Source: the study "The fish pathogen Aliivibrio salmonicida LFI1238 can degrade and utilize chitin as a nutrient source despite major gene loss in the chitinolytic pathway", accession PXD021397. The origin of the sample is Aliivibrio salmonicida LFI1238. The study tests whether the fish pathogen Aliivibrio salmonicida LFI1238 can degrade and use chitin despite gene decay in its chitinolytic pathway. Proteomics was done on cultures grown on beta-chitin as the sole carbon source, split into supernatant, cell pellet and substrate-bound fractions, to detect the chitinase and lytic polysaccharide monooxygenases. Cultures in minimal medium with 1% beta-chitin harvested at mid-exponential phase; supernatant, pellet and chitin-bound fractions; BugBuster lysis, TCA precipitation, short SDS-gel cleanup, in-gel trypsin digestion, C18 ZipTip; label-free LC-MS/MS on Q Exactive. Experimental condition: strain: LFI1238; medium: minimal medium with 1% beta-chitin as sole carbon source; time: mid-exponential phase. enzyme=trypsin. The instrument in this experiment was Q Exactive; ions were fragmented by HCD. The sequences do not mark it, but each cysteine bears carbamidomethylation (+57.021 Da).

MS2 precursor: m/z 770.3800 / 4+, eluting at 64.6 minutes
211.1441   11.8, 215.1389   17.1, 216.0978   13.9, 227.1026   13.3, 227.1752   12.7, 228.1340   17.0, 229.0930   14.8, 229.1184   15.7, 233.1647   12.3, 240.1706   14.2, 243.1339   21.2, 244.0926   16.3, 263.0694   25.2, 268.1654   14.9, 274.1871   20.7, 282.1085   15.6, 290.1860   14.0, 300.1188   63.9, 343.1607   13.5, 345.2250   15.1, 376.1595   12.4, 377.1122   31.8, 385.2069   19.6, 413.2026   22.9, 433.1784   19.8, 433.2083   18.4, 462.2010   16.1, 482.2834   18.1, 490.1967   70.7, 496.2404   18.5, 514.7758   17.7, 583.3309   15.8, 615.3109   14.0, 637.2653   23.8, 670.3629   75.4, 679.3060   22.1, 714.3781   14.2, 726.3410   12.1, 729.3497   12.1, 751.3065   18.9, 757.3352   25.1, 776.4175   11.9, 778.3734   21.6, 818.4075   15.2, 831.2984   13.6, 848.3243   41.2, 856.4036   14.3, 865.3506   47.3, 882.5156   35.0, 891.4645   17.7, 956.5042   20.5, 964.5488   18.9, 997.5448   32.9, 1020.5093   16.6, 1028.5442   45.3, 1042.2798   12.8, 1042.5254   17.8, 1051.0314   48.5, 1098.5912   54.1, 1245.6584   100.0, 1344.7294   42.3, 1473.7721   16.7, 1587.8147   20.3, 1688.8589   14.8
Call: M(+15.99)DNLFNNIPSDLTNEVFTDLVSTHAVR, probability 0.99
Calculated monoisotopic mass: 3077.4764 Da; Matched intensity: 67%; Bonds covered: 20 of 26; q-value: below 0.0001; Measured neutral mass: 3077.491 Da
Labelled peaks: 274.1871 y2 | 345.2250 y3 | 482.2834 y4 | 583.3309 y5 | 670.3629 y6 | 882.5156 y8 | 997.5448 y9 | 1098.5912 y10 | 1245.6584 y11 | 1344.7294 y12 | 1473.7721 y13 | 1587.8147 y14 | 1688.8589 y15 | 1051.0314 y19 2+ | 263.0694 b2 | 377.1122 b3 | 490.1967 b4 | 637.2653 b5 | 751.3065 b6 | 865.3506 b7 | 1042.5254 y19-NH3 2+ | 848.3243 b7-NH3 | 462.2010 a4 | 211.1441 internal-IP | 215.1389 internal-LT | 216.0978 internal-TN | 228.1340 internal-NL | 229.0930 internal-NN | 229.1184 internal-DL | 244.0926 internal-NE | 282.1085 internal-PSD-H2O | 300.1188 internal-PSD | 343.1607 internal-DNL | 376.1595 internal-FNN | 413.2026 internal-IPSD